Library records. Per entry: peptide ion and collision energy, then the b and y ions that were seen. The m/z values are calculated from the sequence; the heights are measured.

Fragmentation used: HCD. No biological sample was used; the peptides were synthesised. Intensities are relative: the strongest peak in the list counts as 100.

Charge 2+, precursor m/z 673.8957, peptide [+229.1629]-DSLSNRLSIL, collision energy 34
1002.59 [82] = y9
915.56 [15] = y8
802.48 [27] = y7
746.39 [21] = b5
715.45 [12] = y6
632.35 [33] = b4
608.35 [79] = b9^2
551.81 [61] = b8^2
545.31 [45] = b3
508.29 [15] = b7^2
451.75 [85] = b6^2
432.23 [30] = b2
345.20 [100] = b1
245.19 [18] = y2
132.10 [9] = y1

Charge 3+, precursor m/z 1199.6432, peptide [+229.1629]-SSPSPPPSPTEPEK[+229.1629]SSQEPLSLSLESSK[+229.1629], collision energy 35
1720.92 [23] = y14
1640.86 [3] = y27^2
1633.88 [5] = y13
1597.35 [6] = y26^2
1548.82 [3] = y25^2
1546.85 [4] = y12
1524.29 [3] = b25^2
1519.75 [4] = b13
1505.31 [44] = y24^2
1456.78 [30] = y23^2
1418.79 [11] = y11
1408.25 [24] = y22^2
1403.23 [5] = b23^2
1359.72 [12] = b22^2
1316.21 [31] = y20^2
1303.17 [5] = b21^2
1293.65 [22] = b11
1289.75 [66] = y10
1267.68 [2] = y19^2
1259.66 [6] = b20^2
1217.16 [6] = y18^2
1164.61 [5] = b10
1154.59 [38] = b18^2
1152.64 [60] = y17^2
1090.07 [12] = b17^2
1079.61 [24] = y8
1039.59 [19] = y15^2
1026.04 [5] = b16^2
992.58 [12] = y7
982.52 [8] = b15^2
966.51 [26] = b8
939.01 [14] = b14^2
879.50 [31] = y6
792.47 [14] = y5
782.42 [4] = b6
685.37 [7] = b5
679.38 [18] = y4
645.38 [7] = y10^2
588.32 [100] = b4
550.34 [32] = y3
501.29 [2] = b3
463.31 [14] = y2
404.23 [54] = b2
317.20 [24] = b1

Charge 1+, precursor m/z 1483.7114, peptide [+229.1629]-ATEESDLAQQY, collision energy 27
1302.64 [73] = b10
1183.51 [2] = y10
1174.58 [86] = b9
1046.52 [100] = b8
975.48 [80] = b7
862.40 [98] = b6
747.37 [14] = b5
660.34 [26] = b4
531.30 [13] = b3
438.20 [1] = y3
402.26 [5] = b2
310.14 [1] = y2
301.21 [5] = b1

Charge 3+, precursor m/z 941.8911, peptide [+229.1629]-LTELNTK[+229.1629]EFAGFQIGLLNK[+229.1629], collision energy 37
1241.21 [20] = y18^2
1218.74 [17] = y9
1111.14 [20] = b16^2
1054.59 [31] = b15^2
1026.08 [25] = b14^2
969.54 [84] = b13^2
905.51 [36] = b12^2
886.59 [42] = y6
831.98 [59] = b11^2
803.47 [47] = b10^2
800.47 [20] = b5
773.51 [100] = y5
767.95 [73] = b9^2
694.41 [77] = b8^2
686.43 [17] = b4
629.89 [27] = b7^2
603.40 [53] = y3
573.34 [50] = b3
490.32 [75] = y2
444.30 [25] = b2
376.28 [97] = y1
343.25 [53] = b1

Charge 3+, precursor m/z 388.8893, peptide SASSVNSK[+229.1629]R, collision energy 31
733.45 [1] = y4
539.31 [15] = y8^2
503.80 [100] = y7^2
495.77 [1] = b8^2
460.28 [22] = y6^2
416.76 [9] = y5^2
367.23 [6] = y4^2
310.21 [2] = y3^2
175.12 [6] = y1
159.08 [14] = b2

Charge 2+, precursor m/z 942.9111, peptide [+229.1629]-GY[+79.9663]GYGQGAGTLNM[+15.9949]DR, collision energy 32
1710.70 [13] = b14
1448.64 [11] = b12
1135.52 [9] = y11
1120.47 [11] = b9
1063.44 [24] = b8
992.41 [16] = b7
950.44 [15] = y9
935.39 [55] = b6
893.41 [26] = y8
822.38 [14] = y7
807.33 [21] = b5
750.31 [24] = b4
664.31 [5] = y5
587.24 [14] = b3
551.22 [11] = y4
530.22 [21] = b2
437.18 [5] = y3
290.15 [13] = y2
287.19 [16] = b1
175.12 [100] = y1

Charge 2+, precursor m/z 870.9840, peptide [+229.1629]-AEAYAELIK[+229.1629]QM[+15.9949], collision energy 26
1311.72 [17] = y9
1240.68 [17] = y8
1090.60 [49] = b8
1077.62 [36] = y7
1006.58 [16] = y6
977.51 [51] = b7
864.43 [90] = b6
788.46 [98] = b10^2
764.45 [20] = y4
735.39 [25] = b5
724.43 [100] = b9^2
664.35 [49] = b4
651.37 [32] = y3
501.29 [41] = b3
430.25 [67] = b2
301.21 [22] = b1

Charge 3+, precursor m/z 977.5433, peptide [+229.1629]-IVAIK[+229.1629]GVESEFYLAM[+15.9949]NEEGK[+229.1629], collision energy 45
1484.91 [3] = b10
1355.87 [2] = b9
1268.83 [5] = b8
1139.79 [5] = b7
1040.72 [9] = b6
983.70 [15] = b5
898.02 [10] = b12^2
816.49 [30] = b11^2
805.43 [26] = y5
742.96 [79] = b10^2
691.38 [16] = y4
678.44 [33] = b9^2
634.92 [38] = b8^2
626.44 [41] = b4
570.40 [26] = b7^2
562.34 [37] = y3
520.87 [24] = b6^2
513.36 [100] = b3
492.35 [20] = b5^2
442.32 [76] = b2
433.30 [77] = y2
376.28 [71] = y1
343.25 [94] = b1

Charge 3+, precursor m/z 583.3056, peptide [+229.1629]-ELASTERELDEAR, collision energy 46
860.46 [8] = b6
787.40 [4] = b12^2
751.88 [3] = b11^2
732.35 [19] = y6
731.41 [9] = b5
695.35 [5] = y12^2
687.36 [32] = b10^2
630.37 [30] = b4
629.85 [5] = b9^2
603.31 [21] = y5
573.30 [7] = b8^2
543.33 [48] = b3
508.78 [9] = b7^2
490.23 [18] = y4
472.30 [63] = b2
444.73 [6] = y7^2
375.20 [61] = y3
359.21 [70] = b1
246.16 [100] = y2
175.12 [87] = y1

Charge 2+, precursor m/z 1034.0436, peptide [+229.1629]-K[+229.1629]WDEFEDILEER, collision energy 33
1480.66 [14] = y11
1408.71 [51] = b7
1294.58 [7] = y10
1179.55 [42] = y9
1017.58 [19] = b4
946.99 [8] = b11^2
888.53 [51] = b3
817.95 [16] = b9^2
774.40 [24] = y6
773.51 [8] = b2
761.40 [24] = b8^2
704.86 [83] = b7^2
659.37 [100] = y5
587.43 [43] = b1
546.29 [9] = y4
304.16 [64] = y2
175.12 [60] = y1

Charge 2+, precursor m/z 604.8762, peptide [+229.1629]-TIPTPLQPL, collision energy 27
980.60 [76] = b7
852.54 [15] = b6
642.40 [28] = b4
567.35 [3] = y5
444.30 [12] = b2
357.21 [2] = y3
229.15 [100] = y2
132.10 [3] = y1